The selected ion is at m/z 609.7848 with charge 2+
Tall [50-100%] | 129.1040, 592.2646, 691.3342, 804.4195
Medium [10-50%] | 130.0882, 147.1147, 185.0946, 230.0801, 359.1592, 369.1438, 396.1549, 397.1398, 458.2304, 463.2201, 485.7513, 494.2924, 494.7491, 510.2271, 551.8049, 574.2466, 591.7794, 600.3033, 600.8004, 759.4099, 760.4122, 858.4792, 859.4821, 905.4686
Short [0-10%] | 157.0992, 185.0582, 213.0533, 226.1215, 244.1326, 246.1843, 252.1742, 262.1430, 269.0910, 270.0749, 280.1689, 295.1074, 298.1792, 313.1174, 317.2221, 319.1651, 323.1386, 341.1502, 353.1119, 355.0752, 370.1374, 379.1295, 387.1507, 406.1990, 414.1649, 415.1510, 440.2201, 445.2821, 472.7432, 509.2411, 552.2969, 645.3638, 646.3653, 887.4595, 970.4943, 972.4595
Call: DN[Ammonia-loss]TTIVEGSGDK (confidence 60%) or something else (confidence 40%)
Interpreted peaks:
mz,ion
691.3342,y7
129.1040,y1-H2O
592.2646,y6
804.4195,y8
463.2201,y5
147.1147,y1
905.4686,y9
397.1398,b4-H2O
130.0882,y1-NH3
510.2271,b5-H2O
319.1651,y3
415.1510,b4
406.1990,y4
244.1326,y2-H2O
887.4595,y9-H2O
185.0582,a2
213.0533,b2
262.1430,y2

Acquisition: Recorded for this sample: material: bacterial cells; medium: meat simulation medium; time: exponential growth phase. Protease for the digest: trypsin. Precursors were fragmented using HCD; instrument: Q Exactive HF-X.